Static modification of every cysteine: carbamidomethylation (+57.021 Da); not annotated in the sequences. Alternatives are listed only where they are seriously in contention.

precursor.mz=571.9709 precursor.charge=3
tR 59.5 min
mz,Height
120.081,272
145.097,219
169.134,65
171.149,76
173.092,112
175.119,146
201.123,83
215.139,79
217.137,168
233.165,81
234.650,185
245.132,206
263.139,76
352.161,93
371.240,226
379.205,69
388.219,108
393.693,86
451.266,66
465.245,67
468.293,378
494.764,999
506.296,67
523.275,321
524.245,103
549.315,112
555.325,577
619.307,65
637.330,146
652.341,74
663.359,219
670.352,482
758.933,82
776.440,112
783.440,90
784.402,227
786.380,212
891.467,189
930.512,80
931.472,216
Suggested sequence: TADVHLFFIDSPPVR, probability 99%
PTMs: none | Calculated mass: 1712.8886 Da | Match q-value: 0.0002 | Taxon: Psylliodes chrysocephalus | Precursor neutral mass: 1712.891 Da
What each peak is:
555.325,y5
670.352,y6
468.293,y4
120.081,imm F
784.402,b7
371.240,y3
145.097,a2
931.472,b8
234.650,y4++
637.330,b6
175.119,y1
173.092,b2
524.245,b5
352.161,internal DVH
783.440,y7
930.512,y8
652.341,y6-H2O
465.245,internal DVHL
451.266,y4-NH3

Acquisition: Species of origin: Psylliodes chrysocephalus. Whole bodies of four females pooled, urea/thiourea extraction, chloroform/methanol precipitation, trypsin digestion in RapiGest, C18 StageTip cleanup; nano-LC reversed phase on Q Exactive HF, data-dependent top-10 HCD, label-free quantification in MaxQuant. Sample details: material: whole body, adult females (pool of 4). Digestion was done with trypsin. Fragmentation was carried out by HCD.